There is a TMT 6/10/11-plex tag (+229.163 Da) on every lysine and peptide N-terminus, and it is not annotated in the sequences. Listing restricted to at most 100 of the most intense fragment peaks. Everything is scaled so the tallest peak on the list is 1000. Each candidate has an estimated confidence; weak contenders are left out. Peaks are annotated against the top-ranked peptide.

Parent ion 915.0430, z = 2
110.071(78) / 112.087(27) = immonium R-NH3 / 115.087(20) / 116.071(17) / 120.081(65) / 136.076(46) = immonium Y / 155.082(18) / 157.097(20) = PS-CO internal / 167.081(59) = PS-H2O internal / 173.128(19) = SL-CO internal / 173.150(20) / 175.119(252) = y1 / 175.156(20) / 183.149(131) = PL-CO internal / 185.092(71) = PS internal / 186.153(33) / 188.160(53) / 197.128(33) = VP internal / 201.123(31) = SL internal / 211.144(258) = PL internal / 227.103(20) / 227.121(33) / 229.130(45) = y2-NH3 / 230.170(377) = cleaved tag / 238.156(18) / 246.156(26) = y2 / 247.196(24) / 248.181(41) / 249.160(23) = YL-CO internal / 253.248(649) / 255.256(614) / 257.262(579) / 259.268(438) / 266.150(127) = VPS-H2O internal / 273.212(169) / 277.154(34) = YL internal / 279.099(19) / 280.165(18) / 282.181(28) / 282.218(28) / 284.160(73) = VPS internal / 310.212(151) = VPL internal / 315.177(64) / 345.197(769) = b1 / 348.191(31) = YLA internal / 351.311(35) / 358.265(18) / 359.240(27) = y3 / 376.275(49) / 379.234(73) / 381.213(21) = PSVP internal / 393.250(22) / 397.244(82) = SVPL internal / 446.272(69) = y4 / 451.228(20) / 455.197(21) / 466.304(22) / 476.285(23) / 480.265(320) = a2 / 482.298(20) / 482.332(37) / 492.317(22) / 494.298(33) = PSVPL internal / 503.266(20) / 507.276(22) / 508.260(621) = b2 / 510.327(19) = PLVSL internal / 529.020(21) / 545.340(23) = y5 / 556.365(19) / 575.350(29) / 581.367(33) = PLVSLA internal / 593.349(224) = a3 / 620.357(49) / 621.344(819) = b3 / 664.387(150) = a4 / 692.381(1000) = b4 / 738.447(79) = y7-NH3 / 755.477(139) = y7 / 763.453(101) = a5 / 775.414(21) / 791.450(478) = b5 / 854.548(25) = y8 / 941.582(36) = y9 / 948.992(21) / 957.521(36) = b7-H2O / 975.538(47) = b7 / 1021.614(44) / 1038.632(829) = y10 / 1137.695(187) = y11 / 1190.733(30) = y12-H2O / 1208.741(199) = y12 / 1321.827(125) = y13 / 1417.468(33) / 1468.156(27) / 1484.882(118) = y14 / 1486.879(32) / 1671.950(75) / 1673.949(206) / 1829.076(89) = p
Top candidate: DYLAVPSVPLVSLAR [confident]
PTMs: only the fixed ones; Error: +2.9 ppm; Bond coverage: 13 of 14; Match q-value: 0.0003; Precursor neutral mass: 1828.071 Da; Order taken from the database: P9-L10

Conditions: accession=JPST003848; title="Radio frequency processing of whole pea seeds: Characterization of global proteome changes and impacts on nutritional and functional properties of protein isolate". The analysed material came from Lathyrus oleraceus subsp. oleraceus. Recorded for this sample: material: seed protein isolate. Proteolysis: trypsin. Instrument = Q Exactive.